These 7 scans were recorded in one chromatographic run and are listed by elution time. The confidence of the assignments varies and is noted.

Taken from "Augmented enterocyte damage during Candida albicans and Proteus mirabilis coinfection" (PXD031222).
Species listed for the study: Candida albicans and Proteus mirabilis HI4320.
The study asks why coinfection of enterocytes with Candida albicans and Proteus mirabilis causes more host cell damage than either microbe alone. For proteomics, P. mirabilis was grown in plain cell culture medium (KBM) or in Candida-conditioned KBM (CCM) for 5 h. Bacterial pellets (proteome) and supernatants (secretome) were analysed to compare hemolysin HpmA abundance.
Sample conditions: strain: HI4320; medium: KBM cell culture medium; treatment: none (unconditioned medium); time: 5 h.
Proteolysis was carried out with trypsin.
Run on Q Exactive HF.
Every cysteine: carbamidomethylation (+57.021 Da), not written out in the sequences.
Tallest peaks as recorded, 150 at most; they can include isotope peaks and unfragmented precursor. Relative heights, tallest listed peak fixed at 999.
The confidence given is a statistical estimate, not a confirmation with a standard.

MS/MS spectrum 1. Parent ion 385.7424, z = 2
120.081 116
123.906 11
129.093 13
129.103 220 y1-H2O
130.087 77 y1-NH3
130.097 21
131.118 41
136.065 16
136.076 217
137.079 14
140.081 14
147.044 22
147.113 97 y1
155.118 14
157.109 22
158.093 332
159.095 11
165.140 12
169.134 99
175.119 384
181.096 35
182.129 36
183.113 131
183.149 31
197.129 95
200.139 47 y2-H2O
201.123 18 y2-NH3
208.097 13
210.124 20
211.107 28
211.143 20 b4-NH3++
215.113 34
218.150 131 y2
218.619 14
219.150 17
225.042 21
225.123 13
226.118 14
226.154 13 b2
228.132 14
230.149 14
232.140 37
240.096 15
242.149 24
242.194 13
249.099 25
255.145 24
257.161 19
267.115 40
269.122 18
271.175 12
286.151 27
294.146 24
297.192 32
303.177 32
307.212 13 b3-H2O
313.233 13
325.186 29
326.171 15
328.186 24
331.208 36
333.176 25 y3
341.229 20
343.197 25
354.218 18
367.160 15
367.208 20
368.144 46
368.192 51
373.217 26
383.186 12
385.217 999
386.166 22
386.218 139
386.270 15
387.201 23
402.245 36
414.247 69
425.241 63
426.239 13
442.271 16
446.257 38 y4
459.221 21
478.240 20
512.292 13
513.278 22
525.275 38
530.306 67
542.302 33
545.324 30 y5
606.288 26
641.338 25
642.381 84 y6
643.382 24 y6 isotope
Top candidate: KPVLDAK - probable, 90%
Mods: none
Intensity explained: 16%
Backbone bonds with an ion: 6 of 6
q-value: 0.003
Protein match: Exported amino acid deaminase (PMI2149, B4F1F9)
Precursor neutral mass: 769.470 Da

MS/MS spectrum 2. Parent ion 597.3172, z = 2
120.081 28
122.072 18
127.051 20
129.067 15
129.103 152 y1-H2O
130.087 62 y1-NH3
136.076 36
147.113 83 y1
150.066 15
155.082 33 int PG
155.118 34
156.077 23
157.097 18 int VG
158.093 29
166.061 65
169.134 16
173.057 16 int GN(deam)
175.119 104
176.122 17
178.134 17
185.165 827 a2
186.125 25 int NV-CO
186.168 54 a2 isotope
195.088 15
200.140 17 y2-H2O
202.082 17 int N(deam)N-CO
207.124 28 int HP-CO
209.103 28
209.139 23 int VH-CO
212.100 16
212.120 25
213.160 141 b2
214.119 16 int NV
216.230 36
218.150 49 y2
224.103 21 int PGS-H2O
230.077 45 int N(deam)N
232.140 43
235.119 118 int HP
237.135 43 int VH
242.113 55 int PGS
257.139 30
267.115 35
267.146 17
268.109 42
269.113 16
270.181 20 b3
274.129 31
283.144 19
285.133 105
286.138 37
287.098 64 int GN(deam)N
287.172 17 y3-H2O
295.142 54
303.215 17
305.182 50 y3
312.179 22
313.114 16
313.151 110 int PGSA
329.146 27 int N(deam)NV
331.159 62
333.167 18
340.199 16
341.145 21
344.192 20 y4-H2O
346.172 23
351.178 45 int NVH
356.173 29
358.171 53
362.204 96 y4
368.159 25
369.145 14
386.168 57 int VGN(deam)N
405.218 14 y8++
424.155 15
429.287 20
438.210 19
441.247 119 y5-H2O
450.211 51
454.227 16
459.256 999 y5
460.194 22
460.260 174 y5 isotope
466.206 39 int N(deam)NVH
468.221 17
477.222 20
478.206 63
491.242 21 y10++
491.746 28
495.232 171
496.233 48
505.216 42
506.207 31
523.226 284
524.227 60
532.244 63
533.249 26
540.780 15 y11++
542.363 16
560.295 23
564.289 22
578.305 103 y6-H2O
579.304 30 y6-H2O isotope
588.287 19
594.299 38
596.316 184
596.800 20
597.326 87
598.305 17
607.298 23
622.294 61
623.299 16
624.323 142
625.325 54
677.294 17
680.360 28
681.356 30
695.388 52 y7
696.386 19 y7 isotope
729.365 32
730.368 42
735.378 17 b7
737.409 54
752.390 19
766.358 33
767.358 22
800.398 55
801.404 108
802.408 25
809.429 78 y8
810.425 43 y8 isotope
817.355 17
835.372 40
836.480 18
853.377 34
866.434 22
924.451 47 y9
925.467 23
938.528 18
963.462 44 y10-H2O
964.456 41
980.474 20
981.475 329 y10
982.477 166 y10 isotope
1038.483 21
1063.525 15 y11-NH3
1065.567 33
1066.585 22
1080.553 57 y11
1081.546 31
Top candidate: IVGN(deam)NVHPGSAK - secure, 98%
Mods: deamidation on N4
Intensity explained: 55%
Backbone bonds with an ion: 10 of 11
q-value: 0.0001
Protein match: Peptidase T (pepT, B4EVF6)
Precursor neutral mass: 1192.620 Da

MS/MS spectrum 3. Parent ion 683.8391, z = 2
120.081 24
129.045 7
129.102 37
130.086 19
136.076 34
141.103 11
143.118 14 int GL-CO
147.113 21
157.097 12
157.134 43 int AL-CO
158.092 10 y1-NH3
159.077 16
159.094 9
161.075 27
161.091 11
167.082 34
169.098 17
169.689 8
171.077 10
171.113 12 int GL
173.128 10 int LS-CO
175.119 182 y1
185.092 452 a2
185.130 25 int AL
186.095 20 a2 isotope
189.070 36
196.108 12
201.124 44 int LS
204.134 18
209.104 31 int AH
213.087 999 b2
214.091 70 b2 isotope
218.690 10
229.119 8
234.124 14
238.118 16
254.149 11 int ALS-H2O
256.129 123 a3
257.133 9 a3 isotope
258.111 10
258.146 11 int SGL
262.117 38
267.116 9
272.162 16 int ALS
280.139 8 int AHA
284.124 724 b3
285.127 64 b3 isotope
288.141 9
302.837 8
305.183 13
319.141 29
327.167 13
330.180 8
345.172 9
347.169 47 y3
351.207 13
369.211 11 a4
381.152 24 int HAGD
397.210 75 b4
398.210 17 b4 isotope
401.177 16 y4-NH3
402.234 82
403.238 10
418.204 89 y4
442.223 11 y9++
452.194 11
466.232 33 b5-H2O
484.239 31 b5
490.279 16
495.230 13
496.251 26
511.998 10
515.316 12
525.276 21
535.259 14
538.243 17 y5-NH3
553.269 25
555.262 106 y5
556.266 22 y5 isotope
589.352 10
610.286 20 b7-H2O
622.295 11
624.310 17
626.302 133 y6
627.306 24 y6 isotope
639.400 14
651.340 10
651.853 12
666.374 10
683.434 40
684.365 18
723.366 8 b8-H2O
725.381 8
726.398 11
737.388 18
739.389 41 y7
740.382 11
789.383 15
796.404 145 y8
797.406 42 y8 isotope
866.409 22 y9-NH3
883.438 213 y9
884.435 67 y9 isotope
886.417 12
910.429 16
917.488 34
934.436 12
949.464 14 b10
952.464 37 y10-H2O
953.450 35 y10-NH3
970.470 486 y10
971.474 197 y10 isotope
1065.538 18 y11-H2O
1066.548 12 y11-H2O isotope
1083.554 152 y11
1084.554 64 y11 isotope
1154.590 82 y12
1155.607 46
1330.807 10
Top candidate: (+26)-DAALSSGLAHAGDR - probable, 85%; or something else - outside chance, 15%
Mods: an acetaldehyde adduct on the N-terminus
Intensity explained: 82%
Backbone bonds with an ion: 11 of 13
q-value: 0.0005
Protein match: Pyruvate kinase (pykF, B4EWN5)
Precursor neutral mass: 1365.664 Da

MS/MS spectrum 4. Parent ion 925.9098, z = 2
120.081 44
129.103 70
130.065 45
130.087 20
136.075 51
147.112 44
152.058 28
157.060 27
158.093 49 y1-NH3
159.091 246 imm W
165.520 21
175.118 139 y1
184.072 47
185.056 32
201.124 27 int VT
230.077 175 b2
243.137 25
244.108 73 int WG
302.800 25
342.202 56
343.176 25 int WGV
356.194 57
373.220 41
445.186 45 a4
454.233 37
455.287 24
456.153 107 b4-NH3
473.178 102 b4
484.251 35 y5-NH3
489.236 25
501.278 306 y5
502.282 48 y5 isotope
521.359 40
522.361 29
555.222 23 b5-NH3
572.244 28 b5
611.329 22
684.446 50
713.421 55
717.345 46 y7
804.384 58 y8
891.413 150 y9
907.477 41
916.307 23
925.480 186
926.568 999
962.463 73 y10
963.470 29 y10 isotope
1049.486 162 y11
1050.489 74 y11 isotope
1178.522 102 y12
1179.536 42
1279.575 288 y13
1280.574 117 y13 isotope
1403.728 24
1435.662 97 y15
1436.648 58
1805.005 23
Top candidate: NN(deam)WGVTESASSSEPSAAR - probable, 90%; or N(deam)NWGVTESASSSEPSAAR - outside chance, 10%
Mods: deamidation on N2
Intensity explained: 53%
Backbone bonds with an ion: 12 of 17
Protein match: ATP-dependent protease ATPase subunit HslU (hslU, B4F171)
Precursor neutral mass: 1849.805 Da

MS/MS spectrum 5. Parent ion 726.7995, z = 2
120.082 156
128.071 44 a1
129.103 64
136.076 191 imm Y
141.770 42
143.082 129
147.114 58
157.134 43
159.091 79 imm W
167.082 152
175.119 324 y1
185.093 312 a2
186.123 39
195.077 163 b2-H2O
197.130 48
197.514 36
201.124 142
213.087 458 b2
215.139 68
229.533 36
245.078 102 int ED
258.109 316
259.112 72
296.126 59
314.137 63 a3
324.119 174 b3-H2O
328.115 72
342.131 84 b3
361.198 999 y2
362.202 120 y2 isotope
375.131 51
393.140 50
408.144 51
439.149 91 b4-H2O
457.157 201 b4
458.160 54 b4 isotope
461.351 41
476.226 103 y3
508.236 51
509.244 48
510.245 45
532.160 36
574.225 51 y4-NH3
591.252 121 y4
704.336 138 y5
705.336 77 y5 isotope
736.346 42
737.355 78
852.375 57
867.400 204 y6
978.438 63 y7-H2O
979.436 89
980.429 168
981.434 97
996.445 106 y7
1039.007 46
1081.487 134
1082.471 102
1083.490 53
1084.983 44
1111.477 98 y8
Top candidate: (+26)-EGEDEYLDDWR - favoured, 80%; or something else - outside chance, 20%
Precursor neutral mass: 1451.584 Da

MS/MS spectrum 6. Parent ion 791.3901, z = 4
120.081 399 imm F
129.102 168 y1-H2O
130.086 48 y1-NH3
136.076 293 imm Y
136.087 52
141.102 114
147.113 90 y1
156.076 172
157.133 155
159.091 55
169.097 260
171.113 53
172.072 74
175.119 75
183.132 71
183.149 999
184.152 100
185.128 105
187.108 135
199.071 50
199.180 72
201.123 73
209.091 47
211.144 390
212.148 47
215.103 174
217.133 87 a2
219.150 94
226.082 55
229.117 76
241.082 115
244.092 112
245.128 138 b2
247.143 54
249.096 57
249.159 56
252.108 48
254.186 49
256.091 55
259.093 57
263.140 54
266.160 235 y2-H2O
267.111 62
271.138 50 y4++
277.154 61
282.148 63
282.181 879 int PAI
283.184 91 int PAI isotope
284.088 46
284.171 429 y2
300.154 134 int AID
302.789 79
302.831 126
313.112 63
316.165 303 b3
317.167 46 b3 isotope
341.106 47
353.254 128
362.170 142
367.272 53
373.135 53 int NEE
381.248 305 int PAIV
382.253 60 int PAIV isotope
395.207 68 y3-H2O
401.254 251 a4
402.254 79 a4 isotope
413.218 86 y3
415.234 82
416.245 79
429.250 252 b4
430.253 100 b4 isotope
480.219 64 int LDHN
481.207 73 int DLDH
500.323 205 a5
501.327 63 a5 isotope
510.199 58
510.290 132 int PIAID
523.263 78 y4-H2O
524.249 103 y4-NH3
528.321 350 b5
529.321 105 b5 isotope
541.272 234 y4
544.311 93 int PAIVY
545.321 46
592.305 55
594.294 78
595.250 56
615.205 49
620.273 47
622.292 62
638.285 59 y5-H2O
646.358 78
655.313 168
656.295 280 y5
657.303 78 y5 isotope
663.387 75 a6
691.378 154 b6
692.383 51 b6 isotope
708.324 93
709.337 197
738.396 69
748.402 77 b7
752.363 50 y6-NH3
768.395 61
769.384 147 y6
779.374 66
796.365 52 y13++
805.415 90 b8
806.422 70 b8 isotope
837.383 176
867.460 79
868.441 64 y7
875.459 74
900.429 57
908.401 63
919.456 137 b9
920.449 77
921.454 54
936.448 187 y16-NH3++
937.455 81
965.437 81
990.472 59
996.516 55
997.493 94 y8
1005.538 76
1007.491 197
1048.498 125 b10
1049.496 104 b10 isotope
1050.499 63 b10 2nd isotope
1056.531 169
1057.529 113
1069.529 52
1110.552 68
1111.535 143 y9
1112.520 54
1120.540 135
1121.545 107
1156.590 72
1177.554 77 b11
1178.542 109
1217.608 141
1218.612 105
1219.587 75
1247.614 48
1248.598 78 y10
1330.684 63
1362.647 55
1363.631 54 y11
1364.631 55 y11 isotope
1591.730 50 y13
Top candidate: FPAIVYGGNEEPIAIDLDHNEVIN(deam)QEHK - probable, 90%
Mods: deamidation on N24
Intensity explained: 49%
Backbone bonds with an ion: 22 of 27
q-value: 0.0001
Protein match: Large ribosomal subunit protein bL25 (rplY, B4ET93)
Precursor neutral mass: 3161.531 Da

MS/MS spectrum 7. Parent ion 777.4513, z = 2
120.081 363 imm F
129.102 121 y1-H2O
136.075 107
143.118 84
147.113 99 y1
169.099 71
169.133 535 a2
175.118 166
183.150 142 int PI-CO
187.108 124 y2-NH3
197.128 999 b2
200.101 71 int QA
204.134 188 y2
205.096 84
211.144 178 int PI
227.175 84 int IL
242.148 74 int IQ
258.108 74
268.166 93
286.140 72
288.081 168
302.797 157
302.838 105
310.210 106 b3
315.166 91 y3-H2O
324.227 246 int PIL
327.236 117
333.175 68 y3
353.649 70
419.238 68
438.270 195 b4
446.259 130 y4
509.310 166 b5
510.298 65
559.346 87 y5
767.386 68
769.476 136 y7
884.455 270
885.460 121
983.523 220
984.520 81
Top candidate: (+26)-LGIQAFEPILIEGK - probable, 90%
Mods: an acetaldehyde adduct on the N-terminus
Intensity explained: 65%
Backbone bonds with an ion: 10 of 13
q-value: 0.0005
Protein match: DNA-directed RNA polymerase subunit beta' (rpoC, B4EYU8)
Precursor neutral mass: 1552.888 Da